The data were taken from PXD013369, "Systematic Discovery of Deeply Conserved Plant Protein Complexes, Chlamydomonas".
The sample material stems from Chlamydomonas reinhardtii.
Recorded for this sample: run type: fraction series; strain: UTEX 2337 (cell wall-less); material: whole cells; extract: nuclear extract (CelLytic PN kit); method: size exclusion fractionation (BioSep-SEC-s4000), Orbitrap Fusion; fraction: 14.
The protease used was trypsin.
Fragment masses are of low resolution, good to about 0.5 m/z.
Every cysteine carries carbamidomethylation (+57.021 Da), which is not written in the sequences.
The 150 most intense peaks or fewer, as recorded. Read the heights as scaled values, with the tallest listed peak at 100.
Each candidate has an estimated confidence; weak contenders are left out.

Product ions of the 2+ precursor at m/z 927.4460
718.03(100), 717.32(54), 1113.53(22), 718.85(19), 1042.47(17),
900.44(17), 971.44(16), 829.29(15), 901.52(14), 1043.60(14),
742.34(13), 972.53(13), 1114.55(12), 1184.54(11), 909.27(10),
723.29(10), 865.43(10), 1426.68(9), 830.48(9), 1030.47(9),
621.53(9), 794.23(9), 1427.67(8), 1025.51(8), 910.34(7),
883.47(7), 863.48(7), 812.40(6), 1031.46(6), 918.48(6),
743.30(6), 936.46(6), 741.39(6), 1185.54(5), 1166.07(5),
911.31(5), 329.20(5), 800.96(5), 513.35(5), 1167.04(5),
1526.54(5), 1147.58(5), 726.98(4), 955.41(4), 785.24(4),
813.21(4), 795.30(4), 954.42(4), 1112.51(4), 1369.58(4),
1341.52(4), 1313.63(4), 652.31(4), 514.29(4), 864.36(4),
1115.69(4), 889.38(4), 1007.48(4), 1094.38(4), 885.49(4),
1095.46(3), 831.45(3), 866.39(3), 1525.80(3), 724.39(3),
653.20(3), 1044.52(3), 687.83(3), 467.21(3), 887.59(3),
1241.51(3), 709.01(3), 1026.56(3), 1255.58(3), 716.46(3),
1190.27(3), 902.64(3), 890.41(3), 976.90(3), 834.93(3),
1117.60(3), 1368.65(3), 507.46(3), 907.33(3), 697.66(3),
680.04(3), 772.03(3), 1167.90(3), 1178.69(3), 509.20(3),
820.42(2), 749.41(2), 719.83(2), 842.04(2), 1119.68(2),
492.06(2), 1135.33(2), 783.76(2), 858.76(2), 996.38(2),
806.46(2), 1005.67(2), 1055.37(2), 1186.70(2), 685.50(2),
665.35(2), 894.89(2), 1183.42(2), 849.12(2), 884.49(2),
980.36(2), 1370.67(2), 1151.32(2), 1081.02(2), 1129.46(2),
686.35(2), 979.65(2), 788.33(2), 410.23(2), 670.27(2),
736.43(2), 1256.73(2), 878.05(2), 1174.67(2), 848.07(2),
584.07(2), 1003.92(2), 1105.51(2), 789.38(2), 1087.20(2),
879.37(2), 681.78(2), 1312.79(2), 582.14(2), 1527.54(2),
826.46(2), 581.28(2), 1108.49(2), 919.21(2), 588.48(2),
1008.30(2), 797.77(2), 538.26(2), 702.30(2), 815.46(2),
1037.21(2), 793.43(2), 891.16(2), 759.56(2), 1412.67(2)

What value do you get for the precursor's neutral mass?
Neutral mass: 1852.877 Da; formula: (m/z − 1.00728) × 2.

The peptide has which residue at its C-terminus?
R (arginine).

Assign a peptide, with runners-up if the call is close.
AGGGGGAGGGAAAAAASGGDALGPR (prob. 0.99)

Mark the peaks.
y_13	1113.53
y_12	1042.47
y_10	900.44
y_11	971.44
y_9	829.29
y_12 13C	1043.60
y_8	742.34
y_11 13C	972.53
y_13 13C	1114.55
y_14	1184.54
b_12-18	723.29
b_14-18	865.43
y_18	1426.68
y_9 13C	830.48
b_13-18	794.23
y_18 13C	1427.67
y_8 13C	743.30
b_15-18	936.46
b_12	741.39
y_14 13C	1185.54
y_5	513.35
b_13-18 13C	795.30
b_17	1112.51
y_17	1369.58
b_20	1341.52
b_11-18	652.31
b_16-18	1007.48
b_17-18	1094.38
b_14-18 13C	866.39
b_22	1525.80
b_8-18	467.21
y_15	1255.58
y_17 13C	1370.67
b_7-18	410.23
y_15 13C	1256.73
b_16-18 13C	1008.30

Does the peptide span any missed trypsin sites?
Zero missed sites.

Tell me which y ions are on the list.
y5, y8, y9, y10, y11, y12, y13, y14, y15, y17 and y18.

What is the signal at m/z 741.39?
m/z 741.39 is due to b_12, that is, the first 12 residues (AGGGGGAGGGAA), charge 1+.